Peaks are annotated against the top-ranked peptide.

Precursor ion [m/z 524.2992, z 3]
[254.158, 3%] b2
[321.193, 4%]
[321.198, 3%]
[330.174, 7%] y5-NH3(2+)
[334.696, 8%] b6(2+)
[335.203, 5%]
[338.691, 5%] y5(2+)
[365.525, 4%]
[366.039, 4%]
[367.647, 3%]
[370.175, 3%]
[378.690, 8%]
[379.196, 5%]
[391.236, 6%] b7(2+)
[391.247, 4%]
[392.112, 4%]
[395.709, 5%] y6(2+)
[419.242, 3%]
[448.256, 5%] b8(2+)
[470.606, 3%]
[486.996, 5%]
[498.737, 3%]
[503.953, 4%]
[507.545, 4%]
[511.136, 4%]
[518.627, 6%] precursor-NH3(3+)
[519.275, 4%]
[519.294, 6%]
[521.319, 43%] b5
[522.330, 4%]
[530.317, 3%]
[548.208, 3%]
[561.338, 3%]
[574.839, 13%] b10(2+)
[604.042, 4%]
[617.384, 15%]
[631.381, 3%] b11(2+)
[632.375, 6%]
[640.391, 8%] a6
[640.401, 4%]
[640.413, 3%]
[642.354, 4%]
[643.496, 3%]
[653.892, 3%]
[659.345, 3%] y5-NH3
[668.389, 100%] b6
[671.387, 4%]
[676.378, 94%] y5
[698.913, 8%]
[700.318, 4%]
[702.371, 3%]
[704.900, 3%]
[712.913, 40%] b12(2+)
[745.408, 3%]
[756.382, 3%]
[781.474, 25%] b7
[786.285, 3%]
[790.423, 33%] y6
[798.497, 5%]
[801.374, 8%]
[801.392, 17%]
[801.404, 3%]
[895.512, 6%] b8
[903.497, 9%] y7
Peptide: RPPLGFLNPRLYQ - confident, 99%
Modifications: none; Theoretical neutral mass: 1569.8780 Da; Precursor error: -1.4 ppm; Bond coverage: 8 of 12; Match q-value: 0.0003

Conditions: The sample originates from Mus musculus. Sample details: material: muscle; extract: endogenous peptide extract. Protease digestion: not performed. The mass spectrometer used for acquisition was timsTOF HT.